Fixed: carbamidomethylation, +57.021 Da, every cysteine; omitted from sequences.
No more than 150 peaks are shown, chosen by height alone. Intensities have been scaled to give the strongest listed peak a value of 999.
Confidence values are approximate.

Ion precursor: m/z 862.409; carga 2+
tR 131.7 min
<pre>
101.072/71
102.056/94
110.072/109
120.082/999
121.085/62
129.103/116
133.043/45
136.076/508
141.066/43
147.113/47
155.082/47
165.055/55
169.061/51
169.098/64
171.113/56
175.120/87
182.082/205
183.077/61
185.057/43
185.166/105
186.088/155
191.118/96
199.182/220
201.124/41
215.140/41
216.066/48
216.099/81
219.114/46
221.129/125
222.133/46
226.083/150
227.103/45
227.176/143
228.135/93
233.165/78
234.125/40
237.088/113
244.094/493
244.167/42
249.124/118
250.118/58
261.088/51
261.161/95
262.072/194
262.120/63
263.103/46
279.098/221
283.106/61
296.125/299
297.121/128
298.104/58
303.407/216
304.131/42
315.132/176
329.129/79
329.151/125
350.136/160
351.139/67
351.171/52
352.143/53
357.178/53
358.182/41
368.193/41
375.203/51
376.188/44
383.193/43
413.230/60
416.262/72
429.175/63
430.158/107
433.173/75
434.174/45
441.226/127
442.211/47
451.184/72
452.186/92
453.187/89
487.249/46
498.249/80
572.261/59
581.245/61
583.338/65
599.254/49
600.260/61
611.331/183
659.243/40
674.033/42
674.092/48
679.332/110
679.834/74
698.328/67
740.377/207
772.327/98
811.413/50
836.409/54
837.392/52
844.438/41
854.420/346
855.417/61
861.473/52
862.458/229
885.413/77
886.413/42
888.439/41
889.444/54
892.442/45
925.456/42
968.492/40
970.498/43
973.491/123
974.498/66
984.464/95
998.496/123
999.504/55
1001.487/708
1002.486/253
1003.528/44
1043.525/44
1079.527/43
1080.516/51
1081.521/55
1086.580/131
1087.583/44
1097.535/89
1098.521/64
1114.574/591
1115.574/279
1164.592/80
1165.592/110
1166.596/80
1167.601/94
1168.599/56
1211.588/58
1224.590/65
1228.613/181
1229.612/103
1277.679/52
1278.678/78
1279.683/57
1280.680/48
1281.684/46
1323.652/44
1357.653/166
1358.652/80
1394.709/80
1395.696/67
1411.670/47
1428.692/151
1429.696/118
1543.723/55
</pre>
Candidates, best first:
  GVFHGLENFINEANY: firm, 99%
Mods: none
Molecular formula: C79H110N20O24
Theoretical neutral mass: 1722.8002 Da
Bond coverage: 11 of 14
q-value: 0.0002
Source protein: Glutamate dehydrogenase, mitochondrial (Gdh, P54385)
Residues: 266-280
Taxon: Drosophila melanogaster
Termini: one end was not made by the enzyme
Order not shown by the fragments: G1-H4
Peak assignments: Imm-E 102.056, Imm-H 110.072, Imm-F 120.082, Imm-F isotope 121.085, a2 129.103, Imm-Y 136.076, GL internal 171.113, y1 182.082, AN internal 186.088, EN-CO internal 216.099, EN-H2O internal 226.083, IN internal 228.135, FI-CO internal 233.165, NF-CO internal 234.125, EN internal 244.094, FI internal 261.161, NF internal 262.120, y2-NH3 279.098, y2 296.125, NEA-H2O internal 297.121, NEA internal 315.132, y3-NH3 350.136, y3-NH3 isotope 351.139, LEN internal 357.178, NFI internal 375.203, a4 413.230, NEAN internal 429.175, b4 441.226, b5 498.249, a6 583.338, b6 611.331, b12++ 679.332, b12++ isotope 679.834, b7 740.377, b8-H2O 836.409, b8-NH3 837.392, b8 854.420, b8 isotope 855.417, a9 973.491, a9 isotope 974.498, b9-NH3 984.464, b9 1001.487, b9 isotope 1002.486, a10 1086.580, a10 isotope 1087.583, b10-NH3 1097.535, b10 1114.574, b10 isotope 1115.574, b11-NH3 1211.588, b11 1228.613, b11 isotope 1229.612, b12 1357.653, b12 isotope 1358.652, b13-NH3 1411.670, b13 1428.692, b13 isotope 1429.696

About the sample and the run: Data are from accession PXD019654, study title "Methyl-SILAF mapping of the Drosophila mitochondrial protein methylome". Taxon: Drosophila melanogaster. For digestion, trypsin was used. Fragmentation technique: HCD.